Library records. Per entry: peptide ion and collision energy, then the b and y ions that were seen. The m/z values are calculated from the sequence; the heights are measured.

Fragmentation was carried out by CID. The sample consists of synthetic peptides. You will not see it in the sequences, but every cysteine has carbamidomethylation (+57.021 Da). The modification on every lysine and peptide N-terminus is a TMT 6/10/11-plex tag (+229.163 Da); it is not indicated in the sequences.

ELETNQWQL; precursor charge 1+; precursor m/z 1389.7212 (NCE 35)
	472.297,0.07 (b2)
	601.339,0.23 (b3)
	702.387,0.14 (b4)
	816.430,0.28 (b5)
	944.489,0.80 (b6)
	1031.516,0.02 (y8)
	1130.568,0.75 (b7)
	1258.627,1.00 (b8)

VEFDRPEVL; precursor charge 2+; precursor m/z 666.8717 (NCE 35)
	231.170,0.03 (y2)
	329.239,0.11 (b1)
	360.213,0.02 (y3)
	364.701,0.02 (y6^2+)
	438.235,0.02 (y7^2+)
	438.742,0.25 (b5^2+)
	457.266,0.13 (y4)
	458.281,0.21 (b2)
	487.269,0.09 (b6^2+)
	551.790,0.64 (b7^2+)
	601.324,1.00 (b8^2+)
	605.350,0.08 (b3)
	613.367,0.47 (y5)
	720.377,0.55 (b4)
	728.394,0.04 (y6)
	875.462,0.16 (y7)
	876.478,0.13 (b5)
	973.530,0.02 (b6)
	1004.505,0.18 (y8)
	1102.573,0.04 (b7)

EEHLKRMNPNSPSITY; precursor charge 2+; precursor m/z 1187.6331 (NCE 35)
	359.213,0.04 (b1)
	488.255,0.18 (b2)
	580.298,0.14 (y5)
	625.314,0.26 (b3)
	640.309,0.01 (y11^2+)
	667.330,0.04 (y6)
	738.398,0.20 (b4)
	748.924,0.45 (b8^2+)
	781.373,0.04 (y7)
	797.450,0.17 (b9^2+)
	818.938,0.02 (y12^2+)
	854.472,0.72 (b10^2+)
	875.480,0.25 (y13^2+)
	878.425,0.34 (y8)
	897.988,0.50 (b11^2+)
	944.009,0.61 (y14^2+)
	946.514,0.11 (b12^2+)
	990.030,0.28 (b13^2+)
	992.468,0.06 (y9)
	1008.530,0.67 (y15^2+)
	1046.572,0.72 (b14^2+)
	1095.656,0.23 (b5)
	1097.096,0.39 (b15^2+)
	1123.509,0.83 (y10)
	1251.757,0.21 (b6)
	1279.610,0.28 (y11)
	1382.798,0.17 (b7)
	1496.841,1.00 (b8)
	1593.894,0.03 (b9)
	1636.868,0.22 (y12)
	1707.937,0.10 (b10)
	1749.952,0.12 (y13)
	1794.969,0.04 (b11)
	1887.011,0.14 (y14)

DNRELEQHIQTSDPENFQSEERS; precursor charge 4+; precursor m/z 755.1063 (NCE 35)
	262.151,0.02 (y2)
	345.197,0.10 (b1)
	372.696,0.01 (b4^2+)
	391.194,0.07 (y3)
	417.881,0.02 (b8^3+)
	493.759,0.06 (b6^2+)
	498.723,0.19 (y8^2+)
	520.236,0.07 (y4)
	531.944,0.05 (b11^3+)
	557.788,0.05 (b7^2+)
	560.955,0.03 (b12^3+)
	599.297,1.00 (b13^3+)
	607.268,0.31 (y5)
	611.770,0.29 (y10^2+)
	626.318,0.28 (b8^2+)
	631.648,0.04 (b14^3+)
	669.284,0.03 (y11^2+)
	674.662,0.29 (b15^3+)
	682.860,0.29 (b9^2+)
	712.800,0.51 (y12^2+)
	735.327,0.20 (y6)
	746.889,0.01 (b10^2+)
	761.699,0.31 (b17^3+)
	797.413,0.05 (b11^2+)
	804.386,0.43 (b18^3+)
	827.353,0.05 (y14^2+)
	833.396,0.12 (b19^3+)
	840.929,0.08 (b12^2+)
	876.411,0.07 (b20^3+)
	882.395,0.14 (y7)
	883.895,0.07 (y15^2+)
	891.743,0.25 (y22^3+)
	898.442,0.83 (b13^2+)
	919.425,0.03 (b21^3+)
	946.969,0.01 (b14^2+)
	971.458,0.01 (b22^3+)
	986.510,0.01 (b6)
	996.438,0.14 (y8)
	1011.490,0.21 (b15^2+)
	1068.511,0.16 (b16^2+)
	1114.569,0.01 (b7)
	1125.481,0.03 (y9)
	1142.046,0.07 (b17^2+)
	1206.075,0.02 (b18^2+)
	1222.533,0.19 (y10)
	1337.560,0.02 (y11)
	1424.592,0.01 (y12)
	1525.640,0.01 (y13)

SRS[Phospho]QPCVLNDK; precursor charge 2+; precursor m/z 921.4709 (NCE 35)
	317.202,0.02 (b1)
	376.276,0.71 (y1)
	433.210,0.02 (b5^2+)
	473.303,0.19 (b2)
	489.268,0.03 (y6^2+)
	491.303,0.09 (y2)
	513.225,0.01 (b6^2+)
	537.794,0.03 (y7^2+)
	601.824,0.02 (y8^2+)
	605.346,0.07 (y3)
	619.302,0.04 (b8^2+)
	640.302,0.02 (b3)
	676.323,0.04 (b9^2+)
	685.323,0.14 (y9^2+)
	718.430,0.15 (y4)
	733.837,1.00 (b10^2+)
	763.373,0.05 (y10^2+)
	768.360,0.11 (b4)
	817.498,0.08 (y5)
	865.413,0.18 (b5)
	977.529,0.02 (y6)
	1025.444,0.02 (b6)
	1074.582,0.30 (y7)
	1124.512,0.09 (b7)
	1202.640,0.10 (y8)
	1237.596,0.04 (b8)
	1351.639,0.08 (b9)
	1369.638,0.18 (y9)
	1466.666,0.39 (b10)

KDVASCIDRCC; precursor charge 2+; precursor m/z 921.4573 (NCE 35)
	339.079,0.03 (y2)
	480.300,0.01 (b5^2+)
	495.180,0.59 (y3)
	560.315,0.05 (b6^2+)
	587.428,0.19 (b1)
	610.207,0.04 (y4)
	616.857,0.03 (b7^2+)
	628.247,0.01 (y10^2+)
	674.371,0.31 (b8^2+)
	702.455,1.00 (b2)
	723.291,0.06 (y5)
	752.421,0.28 (b9^2+)
	801.523,0.16 (b3)
	832.437,0.24 (b10^2+)
	872.561,0.17 (b4)
	883.322,0.09 (y6)
	959.593,0.05 (b5)
	970.354,0.12 (y7)
	1041.391,0.14 (y8)
	1119.623,0.04 (b6)
	1140.459,0.84 (y9)
	1232.707,0.06 (b7)
	1255.486,0.20 (y10)
	1347.734,0.75 (b8)

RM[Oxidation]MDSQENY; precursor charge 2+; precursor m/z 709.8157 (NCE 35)
	390.191,0.25 (b4^2+)
	562.257,0.50 (b7^2+)
	619.279,1.00 (b8^2+)
	640.257,0.25 (y5)
	779.374,0.50 (b4)